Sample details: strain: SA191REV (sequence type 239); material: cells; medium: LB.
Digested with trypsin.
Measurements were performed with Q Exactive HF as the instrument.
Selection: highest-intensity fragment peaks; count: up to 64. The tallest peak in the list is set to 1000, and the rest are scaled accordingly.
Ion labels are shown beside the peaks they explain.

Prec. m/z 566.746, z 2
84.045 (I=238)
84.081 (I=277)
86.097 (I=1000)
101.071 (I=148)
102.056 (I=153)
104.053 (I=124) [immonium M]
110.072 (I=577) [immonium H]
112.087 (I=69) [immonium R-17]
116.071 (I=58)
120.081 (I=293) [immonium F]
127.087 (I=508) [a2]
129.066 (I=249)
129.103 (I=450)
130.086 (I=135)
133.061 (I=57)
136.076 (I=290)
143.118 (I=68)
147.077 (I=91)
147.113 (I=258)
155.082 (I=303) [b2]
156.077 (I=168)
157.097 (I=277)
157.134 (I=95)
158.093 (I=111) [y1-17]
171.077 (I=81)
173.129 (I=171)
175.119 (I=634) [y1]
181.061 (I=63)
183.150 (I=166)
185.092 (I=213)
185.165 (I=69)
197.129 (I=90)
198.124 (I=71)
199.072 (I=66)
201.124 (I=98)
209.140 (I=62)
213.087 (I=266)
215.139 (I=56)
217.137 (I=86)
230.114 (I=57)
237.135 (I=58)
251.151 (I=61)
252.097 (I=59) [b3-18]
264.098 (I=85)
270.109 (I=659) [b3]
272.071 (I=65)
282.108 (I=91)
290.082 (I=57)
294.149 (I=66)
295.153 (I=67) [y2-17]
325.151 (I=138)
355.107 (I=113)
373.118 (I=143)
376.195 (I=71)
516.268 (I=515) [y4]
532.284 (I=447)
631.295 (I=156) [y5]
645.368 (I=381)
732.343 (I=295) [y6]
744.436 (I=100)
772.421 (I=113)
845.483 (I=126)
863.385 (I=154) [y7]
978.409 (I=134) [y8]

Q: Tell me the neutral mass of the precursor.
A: Result 1131.477 Da; calc: (m/z − 1.00728) × 2.

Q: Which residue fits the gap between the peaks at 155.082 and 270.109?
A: A gap of 115.027 fits aspartate (D), residue mass 115.027.

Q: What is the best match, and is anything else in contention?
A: GPDMTDFGHR
Confidence: 99%
Close rivals: -